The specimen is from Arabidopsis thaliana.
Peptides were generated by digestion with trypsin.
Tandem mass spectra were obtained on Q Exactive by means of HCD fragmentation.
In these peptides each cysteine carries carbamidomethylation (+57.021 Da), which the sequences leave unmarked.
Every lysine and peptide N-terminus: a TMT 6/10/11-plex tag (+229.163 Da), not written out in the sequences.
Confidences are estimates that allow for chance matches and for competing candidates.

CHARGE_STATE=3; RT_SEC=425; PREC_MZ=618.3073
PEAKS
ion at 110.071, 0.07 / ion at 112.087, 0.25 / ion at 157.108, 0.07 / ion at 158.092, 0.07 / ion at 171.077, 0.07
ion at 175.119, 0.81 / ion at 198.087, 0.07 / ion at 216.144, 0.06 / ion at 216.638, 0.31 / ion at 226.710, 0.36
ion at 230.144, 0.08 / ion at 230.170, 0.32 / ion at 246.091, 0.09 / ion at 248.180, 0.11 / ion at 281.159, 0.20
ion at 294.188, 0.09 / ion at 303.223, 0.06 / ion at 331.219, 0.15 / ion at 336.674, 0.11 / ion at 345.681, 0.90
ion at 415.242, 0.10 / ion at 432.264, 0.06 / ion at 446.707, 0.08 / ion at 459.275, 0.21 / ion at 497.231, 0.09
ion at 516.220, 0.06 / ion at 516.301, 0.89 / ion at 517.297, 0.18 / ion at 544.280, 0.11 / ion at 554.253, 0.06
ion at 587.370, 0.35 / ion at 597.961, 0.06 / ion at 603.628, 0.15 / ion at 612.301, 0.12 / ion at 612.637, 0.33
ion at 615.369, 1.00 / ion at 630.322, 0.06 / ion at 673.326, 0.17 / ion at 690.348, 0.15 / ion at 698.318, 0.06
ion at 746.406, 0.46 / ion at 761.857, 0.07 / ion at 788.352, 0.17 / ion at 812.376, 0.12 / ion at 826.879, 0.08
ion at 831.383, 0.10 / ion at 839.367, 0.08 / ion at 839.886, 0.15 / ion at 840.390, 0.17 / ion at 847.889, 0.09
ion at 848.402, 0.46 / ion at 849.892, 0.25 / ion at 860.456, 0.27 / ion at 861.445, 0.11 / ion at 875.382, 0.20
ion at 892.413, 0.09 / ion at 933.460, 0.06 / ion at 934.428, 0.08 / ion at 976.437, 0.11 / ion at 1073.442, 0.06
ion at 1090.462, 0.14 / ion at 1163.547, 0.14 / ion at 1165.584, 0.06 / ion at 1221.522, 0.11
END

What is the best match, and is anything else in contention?
TQGVMNTSDEETRR
Match confidence: 90%

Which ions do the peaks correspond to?
- 175.12: y1 +R
- 432.26: y3 +TR
- 216.64: y3^2
- 281.16: y4^2 +E
- 690.35: y5 +E
- 345.68: y5^2
- 892.41: y7 +SD
- 446.71: y7^2
- 497.23: y8^2 +T
- 554.25: y9^2 +N
- 761.86: y13^2
- 331.22: b1 +T
- 459.28: b2 +Q
- 516.30: b3 +G
- 615.37: b4 +V
- 746.41: b5 +M
- 860.46: b6 +N
- 1163.55: b9 +TSD
- 839.89: b13^2
- 157.11: y1-18
- 158.09: y1-17
- 415.24: y3-17
- 544.28: y4-17
- 673.33: y5-17
- 336.67: y5-18^2
- 788.35: y6-17
- 875.38: y7-17
- 976.44: y8-17
- 1090.46: y9-17
- 1221.52: y10-17
- 831.38: b13-17^2
- 303.22: a1
- 587.37: a4
- 612.30: prec-18^3
- 612.64: prec-17^3
- 246.09: int(MN)
- 112.09: Imm-R-17
- 230.17: intact tag
- 517.30: b3 13C
- 840.39: b13^2 13C
- 861.45: b6 13C

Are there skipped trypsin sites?
1, after R13.

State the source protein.
Phospholipase D gamma 1 (PLDGAMMA1, Q9T053), residues 321 to 334 (other genes whose proteins hold it: 3).

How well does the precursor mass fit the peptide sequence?
Calc. m/z 618.3055, error +2.9 ppm.

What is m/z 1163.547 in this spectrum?
The ion at m/z 1163.547 is b9, corresponding to the first 9 residues (TQGVMNTSD), charge 1+.